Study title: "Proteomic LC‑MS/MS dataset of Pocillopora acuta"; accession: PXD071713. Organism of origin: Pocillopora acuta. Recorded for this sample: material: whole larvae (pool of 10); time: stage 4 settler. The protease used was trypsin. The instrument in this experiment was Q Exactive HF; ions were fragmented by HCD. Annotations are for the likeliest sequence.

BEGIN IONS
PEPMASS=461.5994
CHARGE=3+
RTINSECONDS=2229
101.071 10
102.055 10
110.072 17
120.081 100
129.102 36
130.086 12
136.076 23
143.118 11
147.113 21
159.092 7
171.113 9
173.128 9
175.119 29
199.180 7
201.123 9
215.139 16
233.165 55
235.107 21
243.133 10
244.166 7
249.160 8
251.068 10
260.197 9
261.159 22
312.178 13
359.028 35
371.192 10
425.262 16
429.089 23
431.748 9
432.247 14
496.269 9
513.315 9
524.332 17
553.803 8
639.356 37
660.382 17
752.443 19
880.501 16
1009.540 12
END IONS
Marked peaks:
120.081 imm F
233.165 a2
639.356 y5
175.119 y1
261.159 b2
752.443 y6
524.332 y4
110.072 imm H
880.501 y7
215.139 int. LE-CO
425.262 y3
312.178 y2
1009.540 y8
101.071 imm Q
371.192 int. LEQ
243.133 int. LE
102.055 imm E
431.748 y7-H2O^2+
496.269 y8-H2O^2+
Suggested sequence: LFLEQIDVIHR
Confidence in the match: 99%
Other contenders: none
Bonds covered: 9 of 10
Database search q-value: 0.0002
Neutral mass: 1381.776 Da